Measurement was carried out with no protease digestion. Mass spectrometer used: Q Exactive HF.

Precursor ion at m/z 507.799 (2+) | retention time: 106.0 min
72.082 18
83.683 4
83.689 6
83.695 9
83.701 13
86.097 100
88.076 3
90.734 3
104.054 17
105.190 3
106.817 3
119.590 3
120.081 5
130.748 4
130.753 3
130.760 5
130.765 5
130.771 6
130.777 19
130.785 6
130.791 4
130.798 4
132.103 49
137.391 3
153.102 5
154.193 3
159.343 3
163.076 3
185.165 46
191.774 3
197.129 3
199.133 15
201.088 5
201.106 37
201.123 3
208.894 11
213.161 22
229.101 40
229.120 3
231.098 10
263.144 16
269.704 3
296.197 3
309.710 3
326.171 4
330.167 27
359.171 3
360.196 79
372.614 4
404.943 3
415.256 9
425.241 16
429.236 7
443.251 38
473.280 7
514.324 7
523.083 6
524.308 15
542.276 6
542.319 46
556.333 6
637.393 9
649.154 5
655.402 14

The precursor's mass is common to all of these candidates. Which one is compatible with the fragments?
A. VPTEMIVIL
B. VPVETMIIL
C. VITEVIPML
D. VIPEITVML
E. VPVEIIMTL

Selected: C, VITEVIPML.

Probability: 99%
Peaks accounted for:
86.10 Imm-L/I
360.20 y3
132.10 y1
185.17 a2
542.32 b5
229.10 int PM
443.25 b4
201.11 int PM-CO
330.17 int TEV
213.16 b2
72.08 Imm-V
104.05 Imm-M
263.14 y2
425.24 b4-H2O
524.31 b5-H2O
655.40 b6
231.10 int TE
637.39 b6-H2O
415.26 a4
473.28 y4
514.32 a5
229.12 int EV
296.20 b3-H2O
201.12 int EV-CO